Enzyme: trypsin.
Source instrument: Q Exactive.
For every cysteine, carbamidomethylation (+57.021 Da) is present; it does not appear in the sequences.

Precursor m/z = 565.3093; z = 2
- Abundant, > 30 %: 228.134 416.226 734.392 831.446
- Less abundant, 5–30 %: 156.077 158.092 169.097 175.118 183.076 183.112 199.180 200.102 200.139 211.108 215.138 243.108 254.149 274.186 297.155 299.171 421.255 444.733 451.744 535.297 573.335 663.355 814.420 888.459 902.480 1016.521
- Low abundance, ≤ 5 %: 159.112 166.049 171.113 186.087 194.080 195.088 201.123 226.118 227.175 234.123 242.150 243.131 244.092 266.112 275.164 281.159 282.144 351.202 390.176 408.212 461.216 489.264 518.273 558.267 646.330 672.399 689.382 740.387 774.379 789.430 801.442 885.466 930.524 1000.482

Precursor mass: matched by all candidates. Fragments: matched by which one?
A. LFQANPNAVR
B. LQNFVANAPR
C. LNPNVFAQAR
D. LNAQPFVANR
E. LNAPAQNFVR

Result: E, LNAPAQNFVR.

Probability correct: 0.99
What each peak is:
mz,ion
158.092,y1-NH3
169.097,int. AP
175.118,y1
186.087,int. NA
200.102,int. AQ
200.139,a2
211.108,b2-NH3
228.134,b2
243.108,int. QN
274.186,y2
281.159,b3-H2O
282.144,b3-NH3
297.155,int. PAQ
299.171,b3
390.176,int. QNF
416.226,y7(2+)
421.255,y3
451.744,y8(2+)
461.216,int. AQNF
518.273,y4-NH3
535.297,y4
558.267,int. PAQNF
646.330,y5-NH3
663.355,y5
734.392,y6
814.420,y7-NH3
831.446,y7
902.480,y8
1016.521,y9